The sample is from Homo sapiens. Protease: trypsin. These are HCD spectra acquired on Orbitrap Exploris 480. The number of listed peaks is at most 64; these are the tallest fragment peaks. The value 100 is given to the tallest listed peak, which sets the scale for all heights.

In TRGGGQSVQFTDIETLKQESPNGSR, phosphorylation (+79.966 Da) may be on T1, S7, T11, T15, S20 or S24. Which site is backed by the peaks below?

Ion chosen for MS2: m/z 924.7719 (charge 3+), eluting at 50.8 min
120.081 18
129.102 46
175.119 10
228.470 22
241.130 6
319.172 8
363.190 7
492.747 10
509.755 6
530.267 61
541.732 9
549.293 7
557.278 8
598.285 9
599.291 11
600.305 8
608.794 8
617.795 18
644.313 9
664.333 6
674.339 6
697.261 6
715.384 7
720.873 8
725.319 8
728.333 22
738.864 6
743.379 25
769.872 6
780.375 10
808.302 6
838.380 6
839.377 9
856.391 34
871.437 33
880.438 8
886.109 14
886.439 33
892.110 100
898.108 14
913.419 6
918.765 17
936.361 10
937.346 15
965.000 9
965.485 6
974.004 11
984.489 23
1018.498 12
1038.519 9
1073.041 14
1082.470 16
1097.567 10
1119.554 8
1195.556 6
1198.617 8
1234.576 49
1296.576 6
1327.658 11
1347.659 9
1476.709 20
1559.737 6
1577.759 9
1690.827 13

The modification is assigned to S20: TRGGGQSVQFTDIETLKQES[Phospho]PNGSR. Judged by y3 at 319.172 and y5 at 530.267, the fit is to S20 and not to S24. Localization to S20 is in line with b18^2+ at 974.004, y9 at 1082.470 and b16 at 1690.827; localization to T15 is not. The signal assigned to b12^2+ at 617.795, b12 at 1234.576 and b14 at 1476.709 is compatible with S20 and not with T11.

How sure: very high, 99%
Marked peaks: precursor-H3PO4^3+ at 892.110, y5 at 530.267, b12 at 1234.576, y8-H3PO4 at 856.391, b9 at 871.437, b8 at 743.379, y9-H3PO4 at 984.489, y7-H3PO4 at 728.333, b14 at 1476.709, b12^2+ at 617.795, imm(F) at 120.081, precursor-H2O^3+ at 918.765, y9 at 1082.470, y8-NH3 at 937.346, b20-H3PO4^2+ at 1073.041, b16 at 1690.827, b10 at 1018.498, y6-H3PO4 at 599.291, y12-H3PO4 at 1327.658, b18^2+ at 974.004, y9-H3PO4^2+ at 492.747, y10-H3PO4 at 1097.567, y8-H2O at 936.361, y1 at 175.119, b15-H2O^2+ at 780.375, b15 at 1577.759, y10^2+ at 598.285, b18-H2O^2+ at 965.000, b19^2+ at 1038.519, b7 at 644.313, b13 at 1347.659, y9^2+ at 541.732, y11-H3PO4 at 1198.617, y13-H3PO4^2+ at 720.873, y3 at 319.172, b11 at 1119.554, b12-H2O^2+ at 608.794, b6 at 557.278, b8-H2O^2+ at 363.190, y10-H3PO4^2+ at 549.293, a8 at 715.384, b18-NH3^2+ at 965.485, y7-H2O at 808.302, b10^2+ at 509.755, y12-H3PO4^2+ at 664.333, y13^2+ at 769.872, y11 at 1296.576, b13^2+ at 674.339, b15-H2O at 1559.737, y6 at 697.261, b14^2+ at 738.864, y10 at 1195.556, b2-NH3 at 241.130